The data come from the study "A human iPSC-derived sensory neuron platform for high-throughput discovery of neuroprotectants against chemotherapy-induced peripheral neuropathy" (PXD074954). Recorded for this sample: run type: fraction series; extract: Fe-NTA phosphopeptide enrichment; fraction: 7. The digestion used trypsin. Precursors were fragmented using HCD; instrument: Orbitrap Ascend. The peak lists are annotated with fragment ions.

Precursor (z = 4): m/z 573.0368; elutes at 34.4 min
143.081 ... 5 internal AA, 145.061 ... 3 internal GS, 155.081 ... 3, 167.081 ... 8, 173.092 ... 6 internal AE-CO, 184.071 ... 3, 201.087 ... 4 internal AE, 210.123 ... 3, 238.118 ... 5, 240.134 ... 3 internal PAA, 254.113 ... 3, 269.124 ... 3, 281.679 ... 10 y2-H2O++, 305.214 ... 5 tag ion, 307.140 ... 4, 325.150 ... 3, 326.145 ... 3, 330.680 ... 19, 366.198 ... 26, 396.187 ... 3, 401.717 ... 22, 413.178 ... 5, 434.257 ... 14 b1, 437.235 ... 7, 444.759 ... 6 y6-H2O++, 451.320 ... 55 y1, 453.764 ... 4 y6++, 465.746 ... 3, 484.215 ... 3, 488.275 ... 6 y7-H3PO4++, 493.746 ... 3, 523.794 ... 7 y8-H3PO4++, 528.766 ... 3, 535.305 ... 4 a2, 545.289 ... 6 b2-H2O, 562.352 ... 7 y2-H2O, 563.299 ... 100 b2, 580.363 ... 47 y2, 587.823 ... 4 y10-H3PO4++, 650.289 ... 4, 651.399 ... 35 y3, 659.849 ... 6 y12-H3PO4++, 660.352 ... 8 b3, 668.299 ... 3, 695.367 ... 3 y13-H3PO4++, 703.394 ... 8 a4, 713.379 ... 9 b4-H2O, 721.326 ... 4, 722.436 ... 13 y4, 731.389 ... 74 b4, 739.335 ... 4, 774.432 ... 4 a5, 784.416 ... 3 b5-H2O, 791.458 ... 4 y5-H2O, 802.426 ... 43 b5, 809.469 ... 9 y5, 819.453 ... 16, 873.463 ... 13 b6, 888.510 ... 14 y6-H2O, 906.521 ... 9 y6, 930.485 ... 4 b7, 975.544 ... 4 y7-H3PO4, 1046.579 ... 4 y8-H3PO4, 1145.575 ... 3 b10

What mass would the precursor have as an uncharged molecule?
Taking the proton mass 1.00728 off the m/z and then multiplying by 4 gives 2288.118 Da.

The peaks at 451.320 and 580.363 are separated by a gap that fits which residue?
Observed 129.043, residue mass 129.043, matched to glutamate (E).

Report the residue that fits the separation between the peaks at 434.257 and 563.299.
With a residue mass of 129.043, glutamate (E) matches the gap of 129.042.

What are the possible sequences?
{"[TMTpro]-EEPAAAGSGAAS[Phospho]PSAAEK[TMTpro]": 0.95}

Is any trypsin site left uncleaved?
It has none.

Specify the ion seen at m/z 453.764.
Peak at m/z 453.764, assigned y6++: the last 6 residues (PSAAEK), charge 2+.

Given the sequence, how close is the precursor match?
The theoretical m/z is 573.0368, which gives an error of -0.1 ppm.